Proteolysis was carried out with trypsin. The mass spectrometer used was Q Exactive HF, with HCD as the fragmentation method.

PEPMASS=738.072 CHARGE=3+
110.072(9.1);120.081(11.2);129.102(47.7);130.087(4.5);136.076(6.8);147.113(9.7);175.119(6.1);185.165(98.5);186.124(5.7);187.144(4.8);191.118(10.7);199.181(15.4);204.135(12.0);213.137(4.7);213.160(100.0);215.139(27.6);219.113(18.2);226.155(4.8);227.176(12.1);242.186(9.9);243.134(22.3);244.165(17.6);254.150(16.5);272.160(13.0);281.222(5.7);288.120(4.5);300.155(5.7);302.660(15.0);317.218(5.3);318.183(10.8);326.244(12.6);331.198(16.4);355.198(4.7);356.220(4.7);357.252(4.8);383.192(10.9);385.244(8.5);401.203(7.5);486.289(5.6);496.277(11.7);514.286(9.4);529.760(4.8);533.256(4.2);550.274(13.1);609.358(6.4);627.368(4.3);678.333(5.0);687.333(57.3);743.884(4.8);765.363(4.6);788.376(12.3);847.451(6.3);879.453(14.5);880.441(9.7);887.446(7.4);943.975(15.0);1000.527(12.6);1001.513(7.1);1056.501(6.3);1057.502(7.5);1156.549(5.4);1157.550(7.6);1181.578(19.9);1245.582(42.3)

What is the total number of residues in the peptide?
21 residues.

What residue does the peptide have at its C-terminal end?
Lysine [K].

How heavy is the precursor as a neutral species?
2211.194 Da [(m/z − 1.00728) × 3].

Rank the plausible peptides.
VLLEGTLLKPNM(+15.99)VTPGSDSPK [99%]

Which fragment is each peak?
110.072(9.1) n/a;120.081(11.2) n/a;129.102(47.7) y1-H2O;130.087(4.5) y1-NH3;136.076(6.8) n/a;147.113(9.7) y1;175.119(6.1) n/a;185.165(98.5) a2;186.124(5.7) n/a;187.144(4.8) internal-TL-CO;191.118(10.7) n/a;199.181(15.4) internal-LL-CO;204.135(12.0) n/a;213.137(4.7) n/a;213.160(100.0) b2;215.139(27.6) internal-TL;219.113(18.2) n/a;226.155(4.8) y2-H2O;227.176(12.1) internal-LL;242.186(9.9) internal-LK;243.134(22.3) internal-LE;244.165(17.6) y2;254.150(16.5) internal-GTL-H2O;272.160(13.0) internal-GTL;281.222(5.7) n/a;288.120(4.5) internal-EGT;300.155(5.7) internal-LEG;302.660(15.0) n/a;317.218(5.3) n/a;318.183(10.8) n/a;326.244(12.6) b3;331.198(16.4) y3;355.198(4.7) internal-VTPG;356.220(4.7) internal-LLE;357.252(4.8) n/a;383.192(10.9) n/a;385.244(8.5) internal-GTLL;401.203(7.5) internal-LEGT;486.289(5.6) n/a;496.277(11.7) n/a;514.286(9.4) n/a;529.760(4.8) n/a;533.256(4.2) y5;550.274(13.1) n/a;609.358(6.4) n/a;627.368(4.3) n/a;678.333(5.0) y13-H2O^2;687.333(57.3) y7;743.884(4.8) y14^2;765.363(4.6) n/a;788.376(12.3) y8;847.451(6.3) n/a;879.453(14.5) y17^2;880.441(9.7) n/a;887.446(7.4) y9;943.975(15.0) y18^2;1000.527(12.6) y19^2;1001.513(7.1) n/a;1056.501(6.3) n/a;1057.502(7.5) n/a;1156.549(5.4) n/a;1157.550(7.6) n/a;1181.578(19.9) y12-CH4SO;1245.582(42.3) y12

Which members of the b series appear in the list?
b2 and b3.

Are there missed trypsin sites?
No missed cleavages.

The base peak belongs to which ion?
m/z 213.160 is identified as b2, representing the first 2 residues (VL), charge 1+.

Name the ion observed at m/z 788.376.
The ion y8 accounts for m/z 788.376: the last 8 residues (TPGSDSPK), charge 1+.